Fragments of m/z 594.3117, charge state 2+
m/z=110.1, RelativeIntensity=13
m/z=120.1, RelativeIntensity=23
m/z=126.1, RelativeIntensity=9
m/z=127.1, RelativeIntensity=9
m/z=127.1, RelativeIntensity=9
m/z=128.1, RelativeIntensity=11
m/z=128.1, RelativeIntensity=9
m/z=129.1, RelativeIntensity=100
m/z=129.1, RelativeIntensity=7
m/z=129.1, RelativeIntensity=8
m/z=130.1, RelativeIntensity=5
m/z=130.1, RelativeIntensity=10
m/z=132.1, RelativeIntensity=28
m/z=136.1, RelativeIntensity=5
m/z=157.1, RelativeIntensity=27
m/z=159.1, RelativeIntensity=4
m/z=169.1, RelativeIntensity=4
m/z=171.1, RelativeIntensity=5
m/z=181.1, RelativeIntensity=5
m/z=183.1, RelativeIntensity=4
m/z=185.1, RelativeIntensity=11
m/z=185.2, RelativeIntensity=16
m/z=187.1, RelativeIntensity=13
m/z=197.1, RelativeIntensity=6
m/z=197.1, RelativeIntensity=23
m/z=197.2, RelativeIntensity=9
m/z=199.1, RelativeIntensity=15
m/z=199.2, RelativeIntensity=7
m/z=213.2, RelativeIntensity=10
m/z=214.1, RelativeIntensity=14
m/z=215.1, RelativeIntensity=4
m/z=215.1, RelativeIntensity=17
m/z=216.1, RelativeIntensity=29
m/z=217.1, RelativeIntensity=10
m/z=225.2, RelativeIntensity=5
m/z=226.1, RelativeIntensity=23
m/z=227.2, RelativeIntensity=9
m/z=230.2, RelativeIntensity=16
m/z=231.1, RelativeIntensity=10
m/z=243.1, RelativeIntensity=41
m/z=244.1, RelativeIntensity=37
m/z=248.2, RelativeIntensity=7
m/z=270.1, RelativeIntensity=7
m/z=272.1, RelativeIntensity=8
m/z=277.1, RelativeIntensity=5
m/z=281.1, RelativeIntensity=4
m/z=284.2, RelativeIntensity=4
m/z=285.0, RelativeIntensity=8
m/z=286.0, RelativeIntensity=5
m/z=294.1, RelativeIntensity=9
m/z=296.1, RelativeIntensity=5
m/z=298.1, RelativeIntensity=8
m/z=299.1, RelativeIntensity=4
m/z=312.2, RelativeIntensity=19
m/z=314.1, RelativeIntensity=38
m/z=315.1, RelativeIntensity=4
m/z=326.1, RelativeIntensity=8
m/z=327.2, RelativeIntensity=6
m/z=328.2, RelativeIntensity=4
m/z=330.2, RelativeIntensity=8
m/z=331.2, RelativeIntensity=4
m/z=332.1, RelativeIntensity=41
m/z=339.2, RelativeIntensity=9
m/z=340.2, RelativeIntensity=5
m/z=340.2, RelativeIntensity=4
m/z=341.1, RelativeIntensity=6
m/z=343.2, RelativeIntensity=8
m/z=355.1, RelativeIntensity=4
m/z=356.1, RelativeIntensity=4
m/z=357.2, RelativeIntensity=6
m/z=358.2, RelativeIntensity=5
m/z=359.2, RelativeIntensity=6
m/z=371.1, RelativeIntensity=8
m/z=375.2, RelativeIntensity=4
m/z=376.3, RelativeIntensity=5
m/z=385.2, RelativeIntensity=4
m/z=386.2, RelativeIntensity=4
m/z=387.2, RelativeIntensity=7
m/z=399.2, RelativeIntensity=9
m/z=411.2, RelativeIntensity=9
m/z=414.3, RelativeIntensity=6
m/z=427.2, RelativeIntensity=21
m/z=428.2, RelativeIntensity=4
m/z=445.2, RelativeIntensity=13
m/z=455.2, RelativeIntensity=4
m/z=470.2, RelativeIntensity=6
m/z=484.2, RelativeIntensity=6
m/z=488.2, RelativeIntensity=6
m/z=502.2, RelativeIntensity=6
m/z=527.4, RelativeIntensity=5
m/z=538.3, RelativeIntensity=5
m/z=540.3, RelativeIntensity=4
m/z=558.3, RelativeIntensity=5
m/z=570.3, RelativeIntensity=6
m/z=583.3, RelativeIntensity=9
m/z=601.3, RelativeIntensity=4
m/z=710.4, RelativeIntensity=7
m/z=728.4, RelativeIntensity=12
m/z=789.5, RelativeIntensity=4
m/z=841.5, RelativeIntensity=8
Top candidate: no confident match

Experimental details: The sample originates from Mus musculus. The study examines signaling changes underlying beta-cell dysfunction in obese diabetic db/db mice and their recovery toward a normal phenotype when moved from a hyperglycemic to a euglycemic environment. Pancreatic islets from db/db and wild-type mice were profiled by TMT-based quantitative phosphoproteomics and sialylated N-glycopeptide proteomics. Experimental condition: strain: C57BL/6J; material: pancreatic islets. Fragments were measured at unit resolution, so match them within 0.5 m/z.